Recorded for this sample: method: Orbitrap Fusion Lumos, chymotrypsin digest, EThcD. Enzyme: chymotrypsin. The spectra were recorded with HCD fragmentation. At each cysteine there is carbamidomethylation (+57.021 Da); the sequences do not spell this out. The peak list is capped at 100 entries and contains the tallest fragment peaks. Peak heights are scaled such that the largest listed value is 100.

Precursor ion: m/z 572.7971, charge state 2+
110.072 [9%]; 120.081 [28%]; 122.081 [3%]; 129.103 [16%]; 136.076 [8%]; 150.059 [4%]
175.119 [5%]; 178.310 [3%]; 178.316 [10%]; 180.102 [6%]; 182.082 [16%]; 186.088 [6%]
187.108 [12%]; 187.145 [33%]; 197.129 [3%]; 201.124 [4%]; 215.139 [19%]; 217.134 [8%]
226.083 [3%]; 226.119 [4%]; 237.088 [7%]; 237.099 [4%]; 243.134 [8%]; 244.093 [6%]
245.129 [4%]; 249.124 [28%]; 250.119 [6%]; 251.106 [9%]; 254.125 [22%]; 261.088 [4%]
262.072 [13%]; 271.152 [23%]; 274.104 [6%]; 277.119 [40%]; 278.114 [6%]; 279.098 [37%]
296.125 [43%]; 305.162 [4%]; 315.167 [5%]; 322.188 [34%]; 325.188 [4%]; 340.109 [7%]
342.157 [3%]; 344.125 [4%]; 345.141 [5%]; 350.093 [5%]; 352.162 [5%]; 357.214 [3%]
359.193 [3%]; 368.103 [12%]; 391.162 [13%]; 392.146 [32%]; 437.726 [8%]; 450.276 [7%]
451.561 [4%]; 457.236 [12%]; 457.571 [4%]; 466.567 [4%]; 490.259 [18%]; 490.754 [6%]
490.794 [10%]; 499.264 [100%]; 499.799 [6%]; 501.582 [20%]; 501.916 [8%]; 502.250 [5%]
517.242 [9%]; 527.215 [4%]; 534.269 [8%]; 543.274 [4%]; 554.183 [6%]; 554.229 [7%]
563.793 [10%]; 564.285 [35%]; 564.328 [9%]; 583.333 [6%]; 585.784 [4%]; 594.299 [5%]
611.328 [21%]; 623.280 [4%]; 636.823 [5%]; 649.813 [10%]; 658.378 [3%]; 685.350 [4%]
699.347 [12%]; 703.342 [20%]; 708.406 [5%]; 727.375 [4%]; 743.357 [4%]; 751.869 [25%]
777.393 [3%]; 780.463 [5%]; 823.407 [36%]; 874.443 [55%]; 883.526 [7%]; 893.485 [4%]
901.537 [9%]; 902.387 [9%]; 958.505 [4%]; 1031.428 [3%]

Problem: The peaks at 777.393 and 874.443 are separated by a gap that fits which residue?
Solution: That is a gap of 97.050, so it matches proline (P) (residue mass 97.053).

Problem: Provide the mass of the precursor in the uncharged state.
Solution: A neutral mass of 1143.580 Da follows from (m/z − 1.00728) × 2.

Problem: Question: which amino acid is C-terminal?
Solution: That is phenylalanine (F).

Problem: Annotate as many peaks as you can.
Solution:
322.188  y2
534.269  y4
777.393  y7
874.443  y8
437.726  y8(2+)
271.152  b2
611.328  b6
823.407  b8
490.259  b9(2+)
305.162  y2-NH3
517.242  y4-NH3
254.125  b2-NH3
594.299  b6-NH3
583.333  a6
563.793  prec-H2O(2+)
564.285  prec-NH3(2+)
120.081  imm. F

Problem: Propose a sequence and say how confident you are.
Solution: NRPSGVPDRF
Estimated confidence: 0.99
Not ruled out: none